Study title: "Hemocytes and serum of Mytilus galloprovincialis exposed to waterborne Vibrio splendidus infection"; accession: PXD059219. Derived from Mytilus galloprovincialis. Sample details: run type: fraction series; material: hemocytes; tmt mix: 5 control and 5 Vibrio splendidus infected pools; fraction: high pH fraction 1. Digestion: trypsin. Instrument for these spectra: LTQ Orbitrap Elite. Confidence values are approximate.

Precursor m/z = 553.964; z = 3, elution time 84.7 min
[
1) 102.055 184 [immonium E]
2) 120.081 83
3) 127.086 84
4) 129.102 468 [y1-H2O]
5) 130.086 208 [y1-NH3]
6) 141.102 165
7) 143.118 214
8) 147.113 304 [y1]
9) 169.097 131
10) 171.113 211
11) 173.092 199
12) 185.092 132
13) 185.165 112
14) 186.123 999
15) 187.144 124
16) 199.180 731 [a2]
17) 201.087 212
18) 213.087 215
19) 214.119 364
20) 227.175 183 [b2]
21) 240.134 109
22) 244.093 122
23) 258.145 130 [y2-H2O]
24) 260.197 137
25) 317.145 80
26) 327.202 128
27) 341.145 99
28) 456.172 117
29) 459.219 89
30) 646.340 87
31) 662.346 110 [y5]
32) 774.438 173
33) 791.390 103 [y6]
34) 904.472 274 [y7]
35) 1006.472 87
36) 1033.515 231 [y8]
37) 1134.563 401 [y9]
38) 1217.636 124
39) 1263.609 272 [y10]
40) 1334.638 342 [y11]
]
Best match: LIVAETELERTEEK
Confidence: high, 99%
Modifications: none; Matched intensity: 46%; Bonds covered: 9 of 13; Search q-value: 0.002; Protein: Tropomyosin (MGAL_10B038529, A0A8B6F9D9); Residues the ladder does not order: R10-E13